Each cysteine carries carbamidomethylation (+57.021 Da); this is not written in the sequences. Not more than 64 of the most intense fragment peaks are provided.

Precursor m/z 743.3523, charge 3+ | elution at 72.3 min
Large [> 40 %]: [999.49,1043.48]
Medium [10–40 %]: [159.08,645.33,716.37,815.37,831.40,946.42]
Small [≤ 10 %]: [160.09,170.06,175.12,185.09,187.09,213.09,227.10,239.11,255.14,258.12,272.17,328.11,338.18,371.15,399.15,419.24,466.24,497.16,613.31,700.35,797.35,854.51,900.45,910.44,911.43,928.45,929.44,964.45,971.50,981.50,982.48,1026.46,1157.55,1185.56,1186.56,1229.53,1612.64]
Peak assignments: 175.12 y1 +R | 272.17 y2 +P | 419.24 y3 +F | 645.33 y5 +PE | 716.37 y6 +A | 831.40 y7 +D | 946.42 y8 +D | 1043.48 y9 +P | 239.11 b2 +HT | 338.18 b3 +V | 466.24 b4 +Q | 613.31 b5 +F | 700.35 b6 +S | 815.37 b7 +D | 928.45 b8 +L | 999.49 b9 +A | 1185.56 b10 +W | 255.14 y2-17 | 797.35 b7-18 | 910.44 b8-18 | 911.43 b8-17 | 971.50 a9 | 185.09 int(PD-28) | 213.09 int(PD) | 227.10 int(PE) | 258.12 int(AW) | 328.11 int(PDD) | 399.15 int(PDDA) | 1186.56 b10+i
Suggested sequence: HTVQFSDLAWPDDAPEFPR - 99%
Modifications: none; Molecular formula: C102H142N26O31; Theoretical neutral mass: 2227.0334 Da; Error: +0.7 ppm; Protein match: DUF6314 domain-containing protein (SMACR_01467, A0A8S8ZS00); Organism: Sordaria macrospora; Measured neutral mass: 2227.035 Da; Order not fixed by the main ion series: H1-T2, P15-E16

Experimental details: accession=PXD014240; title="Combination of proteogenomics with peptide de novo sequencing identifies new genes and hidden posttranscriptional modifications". The sample is from Sordaria macrospora. Sample conditions: strain: R19027 (wild type); genotype: wild type; genome: PRJNA391581; material: mycelium; time: 7 days; medium: BMM liquid medium; method: trypsin digestion, pH 8. Proteolytic enzyme: trypsin.